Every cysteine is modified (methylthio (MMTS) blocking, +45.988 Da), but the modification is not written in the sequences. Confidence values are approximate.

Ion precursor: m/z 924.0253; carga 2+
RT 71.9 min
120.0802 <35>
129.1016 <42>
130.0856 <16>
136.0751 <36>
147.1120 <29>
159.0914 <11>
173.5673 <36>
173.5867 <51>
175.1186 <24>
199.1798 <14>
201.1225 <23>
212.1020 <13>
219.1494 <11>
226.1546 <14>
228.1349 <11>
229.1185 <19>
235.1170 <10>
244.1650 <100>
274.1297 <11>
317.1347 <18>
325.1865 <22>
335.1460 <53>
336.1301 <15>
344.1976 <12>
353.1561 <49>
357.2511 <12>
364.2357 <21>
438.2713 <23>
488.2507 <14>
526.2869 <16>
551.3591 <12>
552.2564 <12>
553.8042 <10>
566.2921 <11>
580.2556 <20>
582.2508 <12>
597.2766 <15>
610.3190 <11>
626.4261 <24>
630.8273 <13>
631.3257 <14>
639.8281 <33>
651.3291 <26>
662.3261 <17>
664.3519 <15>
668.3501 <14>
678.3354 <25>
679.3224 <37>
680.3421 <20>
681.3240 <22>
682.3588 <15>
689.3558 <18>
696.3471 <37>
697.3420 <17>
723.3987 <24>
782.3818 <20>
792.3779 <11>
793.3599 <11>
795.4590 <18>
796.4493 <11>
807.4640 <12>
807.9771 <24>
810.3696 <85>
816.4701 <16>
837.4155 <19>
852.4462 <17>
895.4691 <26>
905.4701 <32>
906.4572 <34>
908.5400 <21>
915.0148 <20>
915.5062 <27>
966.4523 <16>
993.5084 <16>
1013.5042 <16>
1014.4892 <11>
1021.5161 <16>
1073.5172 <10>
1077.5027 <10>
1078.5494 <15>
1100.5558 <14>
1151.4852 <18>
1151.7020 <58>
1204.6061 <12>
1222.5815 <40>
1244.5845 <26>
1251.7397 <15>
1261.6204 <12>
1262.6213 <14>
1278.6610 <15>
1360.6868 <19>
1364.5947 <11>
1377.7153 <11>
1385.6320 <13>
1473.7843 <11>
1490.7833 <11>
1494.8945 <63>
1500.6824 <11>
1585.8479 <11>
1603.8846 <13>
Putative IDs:
1) QSHPFVPTVLDGVLLPK | 99%
Elemental formula: C87H139N21O23 | Precursor error: +0.4 ppm | Backbone bonds with an ion: 12 of 16 | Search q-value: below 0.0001 | Taxon: Mus musculus
Peaks accounted for:
imm F	120.0802
y1-18	129.1016
y1-17	130.0856
y1	147.1120
int TV	201.1225
y2-18	226.1546
int LD	229.1185
int HP	235.1170
y2	244.1650
b3-18	335.1460
b3-17	336.1301
int PFV	344.1976
b3	353.1561
y3	357.2511
b9-18^2	488.2507
int PTVLD	526.2869
b10^2	553.8042
b5-17	580.2556
b5	597.2766
y6	626.4261
b12-18^2	630.8273
b12-18^2+i	631.3257
b12^2	639.8281
a6	668.3501
b6-18	678.3354
b6-17	679.3224
b13^2	689.3558
b6	696.3471
y15-18^2	807.4640
y15-17^2	807.9771
y15^2	816.4701
prec-18^2	915.0148
prec-17^2	915.5062
b9	993.5084
y11	1151.7020
b11-17	1204.6061
b12-17	1261.6204
b12-17+i	1262.6213
b12	1278.6610
b13-17	1360.6868
b13	1377.7153
b14-17	1473.7843
b14	1490.7833
y14	1494.8945
b15	1603.8846

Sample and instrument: Source organism: Mus musculus. Proteins were proteolysed with trypsin. Fragmentation: HCD; instrument: Orbitrap Fusion ETD.